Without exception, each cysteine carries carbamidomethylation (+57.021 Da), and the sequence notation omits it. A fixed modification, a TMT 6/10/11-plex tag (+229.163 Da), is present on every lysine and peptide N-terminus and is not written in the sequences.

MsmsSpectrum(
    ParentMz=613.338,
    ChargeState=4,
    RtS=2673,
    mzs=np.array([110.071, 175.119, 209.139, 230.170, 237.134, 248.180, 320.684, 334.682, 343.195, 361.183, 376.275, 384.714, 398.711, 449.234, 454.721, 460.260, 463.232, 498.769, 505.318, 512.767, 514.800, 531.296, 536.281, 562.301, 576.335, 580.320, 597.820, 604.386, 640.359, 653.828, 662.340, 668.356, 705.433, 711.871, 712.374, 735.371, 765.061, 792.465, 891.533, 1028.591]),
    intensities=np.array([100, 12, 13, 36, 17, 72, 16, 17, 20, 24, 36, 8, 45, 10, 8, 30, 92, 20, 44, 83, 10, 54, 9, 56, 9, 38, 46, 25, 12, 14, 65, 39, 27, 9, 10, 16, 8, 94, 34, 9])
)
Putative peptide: TEAHQEVVAEVHVSTVEK (confident)
Formula: C101[13C]8H178N26[15N]2O35
Calculated mass: 2449.3218 Da
Matched intensity: 80%
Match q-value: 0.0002
Species: Mus musculus
Measured neutral mass: 2449.323 Da
Order taken from the database: T1-E2
Fragment matches:
- H immonium, 110.071
- y5, 792.465
- b6++, 463.232
- b7++, 512.767
- b10++, 662.340
- b8++, 562.301
- b3, 531.296
- b9++, 597.820
- b5++, 398.711
- y2, 505.318
- b4, 668.356
- y1, 376.275
- cleaved tag, 230.170
- y6, 891.533
- b2, 460.260
- y4, 705.433
- y3, 604.386
- b4++, 334.682
- VH internal, 237.134
- b10-NH3++, 653.828
- VH-CO internal, 209.139
- a4, 640.359
- b11++ 13C, 712.374
- y7++, 514.800
- b11++, 711.871
- y7, 1028.591
- b6-NH3++, 454.721

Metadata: Species listed for the study: Homo sapiens and Mus musculus. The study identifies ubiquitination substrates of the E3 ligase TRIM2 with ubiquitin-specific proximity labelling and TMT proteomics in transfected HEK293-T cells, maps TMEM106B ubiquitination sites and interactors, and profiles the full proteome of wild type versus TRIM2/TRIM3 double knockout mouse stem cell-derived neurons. Proteins were proteolysed with trypsin. Fragmented by HCD.